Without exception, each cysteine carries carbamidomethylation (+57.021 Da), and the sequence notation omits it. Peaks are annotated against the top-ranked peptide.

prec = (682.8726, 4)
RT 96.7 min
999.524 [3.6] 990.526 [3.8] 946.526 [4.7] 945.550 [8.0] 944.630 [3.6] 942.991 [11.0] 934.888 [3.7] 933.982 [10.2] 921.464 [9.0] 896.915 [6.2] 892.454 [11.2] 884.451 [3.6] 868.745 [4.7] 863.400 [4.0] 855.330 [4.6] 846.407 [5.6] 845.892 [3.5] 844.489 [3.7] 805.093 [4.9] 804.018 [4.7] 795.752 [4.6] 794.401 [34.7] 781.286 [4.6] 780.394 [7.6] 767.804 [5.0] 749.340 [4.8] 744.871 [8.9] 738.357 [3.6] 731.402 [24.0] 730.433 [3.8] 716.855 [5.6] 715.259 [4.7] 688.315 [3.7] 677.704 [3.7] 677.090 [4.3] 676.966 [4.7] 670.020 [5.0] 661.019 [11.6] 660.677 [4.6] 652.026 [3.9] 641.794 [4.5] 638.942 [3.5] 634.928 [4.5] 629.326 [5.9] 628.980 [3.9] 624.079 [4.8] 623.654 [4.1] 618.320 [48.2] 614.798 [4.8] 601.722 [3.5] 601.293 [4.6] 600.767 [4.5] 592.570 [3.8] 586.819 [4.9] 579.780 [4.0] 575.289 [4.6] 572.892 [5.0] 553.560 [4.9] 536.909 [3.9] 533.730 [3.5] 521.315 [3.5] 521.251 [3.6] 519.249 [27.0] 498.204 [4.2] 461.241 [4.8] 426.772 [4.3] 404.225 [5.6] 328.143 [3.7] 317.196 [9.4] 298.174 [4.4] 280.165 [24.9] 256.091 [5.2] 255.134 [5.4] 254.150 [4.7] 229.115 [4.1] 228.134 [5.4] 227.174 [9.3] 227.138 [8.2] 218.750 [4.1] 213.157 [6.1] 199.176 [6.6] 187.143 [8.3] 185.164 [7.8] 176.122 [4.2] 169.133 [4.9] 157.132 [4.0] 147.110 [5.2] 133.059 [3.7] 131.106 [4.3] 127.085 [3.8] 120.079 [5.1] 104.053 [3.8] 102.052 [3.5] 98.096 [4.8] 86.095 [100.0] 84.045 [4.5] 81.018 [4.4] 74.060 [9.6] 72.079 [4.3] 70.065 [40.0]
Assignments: 317.196 = y(3) +AAR, 404.225 = y(4) +S, 519.249 = y(5) +D, 618.320 = y(6) +V, 731.402 = y(7) +I, 844.489 = y(8) +L, 945.550 = y(9) +T, 670.020 = y(19)³⁺, 921.464 = b(9), 461.241 = b(9)²⁺, 744.871 = b(14)²⁺, 794.401 = b(15)²⁺ +V, 892.454 = b(17)²⁺ +PV, 942.991 = b(18)²⁺ +T, 628.980 = b(18)³⁺, 999.524 = b(19)²⁺ +L, 601.293 = y(6)-NH3, 933.982 = b(18)-H2O²⁺, 990.526 = b(19)-H2O²⁺, 227.174 = LI internal, 254.150 = GVP internal, 280.165 = PVT-H2O internal, 298.174 = PVT internal, 70.065 = immonium P, 72.079 = immonium V, 74.060 = immonium T, 84.045 = immonium E-H2O, 86.095 = immonium L/I, 104.053 = immonium M
Candidate sequences:
* LQGHITAEALHEMGVPVTLIVDSAAR: fairly high
Modifications: none; Chemical formula: C119H198N34O37S; Monoisotopic mass: 2727.4378 Da; Mass error: +8.6 ppm; Intensity explained: 57%; Cleavages seen: 11 of 25; Source protein: Ribose 1,5-bisphosphate isomerase (HFX_0963, I3R372); Taxon: Haloferax mediterranei; Measured neutral mass: 2727.461 Da; Stretches of unproven order: L1-A7, E8-A9, L10-G14, P16-V17, A24-R26

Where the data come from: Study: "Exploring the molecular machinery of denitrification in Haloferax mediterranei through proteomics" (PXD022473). Material from Haloferax mediterranei ATCC 33500 was analysed. The sample: strain: R-4 (ATCC 33500); material: membrane fraction (detergent micelles); genotype: wild type; treatment: anaerobic with 50 mM nitrate (denitrifying); time: 6 days anaerobic incubation; medium: 20% salt water with 0.5% yeast extract; extract: Triton X-100 solubilised membrane proteins; method: reversed-phase peptide LC, positive ESI QTOF, Auto MS/MS. The proteins had been digested by trypsin. The fragmentation method was CID.